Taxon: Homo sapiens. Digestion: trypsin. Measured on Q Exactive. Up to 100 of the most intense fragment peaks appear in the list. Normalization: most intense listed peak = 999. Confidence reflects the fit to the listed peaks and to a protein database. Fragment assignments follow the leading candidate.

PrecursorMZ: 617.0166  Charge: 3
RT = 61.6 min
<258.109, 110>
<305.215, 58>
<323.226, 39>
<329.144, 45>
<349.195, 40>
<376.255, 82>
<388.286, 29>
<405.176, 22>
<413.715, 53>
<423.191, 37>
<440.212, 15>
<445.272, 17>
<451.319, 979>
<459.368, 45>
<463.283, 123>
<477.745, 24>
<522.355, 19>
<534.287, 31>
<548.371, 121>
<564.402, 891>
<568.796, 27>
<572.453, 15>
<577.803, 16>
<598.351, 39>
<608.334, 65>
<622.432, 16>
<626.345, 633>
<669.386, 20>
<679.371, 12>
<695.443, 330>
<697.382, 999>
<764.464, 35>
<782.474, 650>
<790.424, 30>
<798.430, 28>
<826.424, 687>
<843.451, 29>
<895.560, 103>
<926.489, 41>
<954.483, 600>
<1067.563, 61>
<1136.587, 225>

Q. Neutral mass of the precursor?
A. Evaluating 3 × (m/z − 1.00728) gives 1848.028 Da.

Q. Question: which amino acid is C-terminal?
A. Lysine (K).

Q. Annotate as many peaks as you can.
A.
258.11 → EQ internal
305.22 → intact tag
329.14 → AEQ internal
376.26 → b(1)
445.27 → b(2)-H2O
451.32 → y(1)
463.28 → b(2)
564.40 → y(2)
598.35 → a(3)
608.33 → b(3)-H2O
626.35 → b(3)
669.39 → a(4)
679.37 → b(4)-H2O
695.44 → y(3)
697.38 → b(4)
764.46 → y(4)-H2O
782.47 → y(4)
798.43 → a(5)
826.42 → b(5)
895.56 → y(5)
926.49 → a(6)
954.48 → b(6)
1067.56 → b(7)
1136.59 → b(8)-H2O

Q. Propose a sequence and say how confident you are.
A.
#1 [TMTpro]-ASYAEQLSMLK[TMTpro]: 0.99